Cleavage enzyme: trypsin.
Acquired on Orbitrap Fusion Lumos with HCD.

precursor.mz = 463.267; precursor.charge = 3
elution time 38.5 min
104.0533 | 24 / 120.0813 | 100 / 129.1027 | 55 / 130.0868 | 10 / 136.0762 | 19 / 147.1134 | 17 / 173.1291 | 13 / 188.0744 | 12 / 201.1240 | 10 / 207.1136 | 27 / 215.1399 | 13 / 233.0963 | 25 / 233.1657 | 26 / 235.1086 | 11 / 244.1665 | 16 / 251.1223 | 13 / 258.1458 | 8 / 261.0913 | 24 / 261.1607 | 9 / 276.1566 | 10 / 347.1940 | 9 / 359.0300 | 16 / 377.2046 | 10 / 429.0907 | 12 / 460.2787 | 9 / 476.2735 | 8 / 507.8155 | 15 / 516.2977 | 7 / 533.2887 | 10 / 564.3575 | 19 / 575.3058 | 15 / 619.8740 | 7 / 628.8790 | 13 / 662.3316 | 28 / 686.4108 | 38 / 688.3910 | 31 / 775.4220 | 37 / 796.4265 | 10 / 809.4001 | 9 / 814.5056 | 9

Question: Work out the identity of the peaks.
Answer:
104.0533  imm. M
129.1027  y1-18
130.0868  y1-17
147.1134  y1
233.0963  a2
258.1458  y2-18
261.0913  b2
276.1566  y2
377.2046  y3
476.2735  y4
507.8155  y9^2
564.3575  y10^2
619.8740  y11-18^2
628.8790  y11^2
686.4108  y6
814.5056  y7

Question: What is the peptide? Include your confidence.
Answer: MEISIKPIVTEK, almost certain, 99%

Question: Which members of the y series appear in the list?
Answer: y1, y2, y3, y4, y6, y7, y9, y10 and y11.

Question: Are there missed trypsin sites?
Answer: No site was missed.